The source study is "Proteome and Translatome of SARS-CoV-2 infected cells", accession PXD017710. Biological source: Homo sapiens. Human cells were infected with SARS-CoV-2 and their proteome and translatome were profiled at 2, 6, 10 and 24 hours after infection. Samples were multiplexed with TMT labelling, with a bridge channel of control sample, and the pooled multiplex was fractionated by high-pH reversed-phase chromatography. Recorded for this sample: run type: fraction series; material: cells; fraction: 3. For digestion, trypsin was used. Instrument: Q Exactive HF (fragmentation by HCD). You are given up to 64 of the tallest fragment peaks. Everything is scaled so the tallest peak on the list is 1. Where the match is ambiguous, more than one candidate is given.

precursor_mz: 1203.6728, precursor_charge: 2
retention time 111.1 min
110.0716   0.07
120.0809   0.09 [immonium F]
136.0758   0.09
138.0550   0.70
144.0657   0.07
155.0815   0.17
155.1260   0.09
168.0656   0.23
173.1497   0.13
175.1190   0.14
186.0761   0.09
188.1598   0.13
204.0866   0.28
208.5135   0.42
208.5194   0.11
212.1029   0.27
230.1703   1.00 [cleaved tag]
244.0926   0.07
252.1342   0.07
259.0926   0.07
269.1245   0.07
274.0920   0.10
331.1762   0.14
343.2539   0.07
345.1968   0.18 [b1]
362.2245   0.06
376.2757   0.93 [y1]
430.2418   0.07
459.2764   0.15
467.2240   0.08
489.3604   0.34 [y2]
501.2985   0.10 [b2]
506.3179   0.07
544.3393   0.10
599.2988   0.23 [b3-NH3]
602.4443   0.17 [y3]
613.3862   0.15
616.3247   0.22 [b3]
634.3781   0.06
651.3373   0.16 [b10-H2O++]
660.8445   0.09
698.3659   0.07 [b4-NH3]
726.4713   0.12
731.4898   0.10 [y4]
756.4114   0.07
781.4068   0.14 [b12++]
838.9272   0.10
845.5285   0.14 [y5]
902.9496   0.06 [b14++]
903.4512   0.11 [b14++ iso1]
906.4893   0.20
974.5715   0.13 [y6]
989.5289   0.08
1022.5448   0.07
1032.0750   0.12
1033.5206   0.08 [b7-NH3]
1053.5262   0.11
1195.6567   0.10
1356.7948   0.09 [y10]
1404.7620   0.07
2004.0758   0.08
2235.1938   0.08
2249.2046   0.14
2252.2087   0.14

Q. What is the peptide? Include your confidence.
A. [+229.1629]-DRDVTFSPATIENELIK[+229.1629]
Assignment confidence: 0.99

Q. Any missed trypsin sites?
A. Cleavage did not occur after R2; the total is 1.